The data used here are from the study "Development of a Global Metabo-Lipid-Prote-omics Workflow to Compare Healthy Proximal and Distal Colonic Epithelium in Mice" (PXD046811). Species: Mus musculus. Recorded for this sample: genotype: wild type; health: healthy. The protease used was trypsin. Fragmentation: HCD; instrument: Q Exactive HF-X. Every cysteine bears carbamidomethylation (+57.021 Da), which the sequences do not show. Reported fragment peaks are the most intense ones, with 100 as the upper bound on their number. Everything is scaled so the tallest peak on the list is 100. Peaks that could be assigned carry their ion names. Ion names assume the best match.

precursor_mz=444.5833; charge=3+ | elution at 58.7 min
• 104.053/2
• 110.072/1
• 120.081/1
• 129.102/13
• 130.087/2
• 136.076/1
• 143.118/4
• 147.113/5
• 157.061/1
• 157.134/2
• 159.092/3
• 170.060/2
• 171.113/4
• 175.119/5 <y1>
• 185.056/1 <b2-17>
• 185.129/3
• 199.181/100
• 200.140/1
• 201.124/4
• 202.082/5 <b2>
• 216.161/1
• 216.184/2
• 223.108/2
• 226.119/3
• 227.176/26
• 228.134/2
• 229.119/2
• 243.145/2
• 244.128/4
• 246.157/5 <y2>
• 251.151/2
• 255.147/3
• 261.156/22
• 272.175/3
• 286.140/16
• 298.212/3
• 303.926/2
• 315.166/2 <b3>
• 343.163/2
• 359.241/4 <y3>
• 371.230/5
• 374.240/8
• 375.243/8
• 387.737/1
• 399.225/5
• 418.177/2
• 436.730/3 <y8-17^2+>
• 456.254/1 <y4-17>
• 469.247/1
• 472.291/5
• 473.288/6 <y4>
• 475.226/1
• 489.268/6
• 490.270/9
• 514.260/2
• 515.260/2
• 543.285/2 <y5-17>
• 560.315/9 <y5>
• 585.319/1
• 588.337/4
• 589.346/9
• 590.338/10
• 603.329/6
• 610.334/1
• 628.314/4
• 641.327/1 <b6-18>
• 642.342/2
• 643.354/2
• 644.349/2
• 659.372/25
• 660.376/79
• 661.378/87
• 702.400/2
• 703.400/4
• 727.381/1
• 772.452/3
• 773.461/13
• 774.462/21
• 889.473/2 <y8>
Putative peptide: SNLKSEISNIAR
Match probability: 0.90
PTMs: none | Molecular formula: C55H98N18O20 | Precursor error: +5.7 ppm | Share of listed intensity explained: 7% | Bonds covered: 8 of 11 | Protein: Calcium-activated chloride channel regulator 1 (Clca1, Q9D7Z6) | Location: 850-861 | Taxon: Mus musculus | Precursor neutral mass: 1330.728 Da | Order taken from the database: S1-N2, S5-I7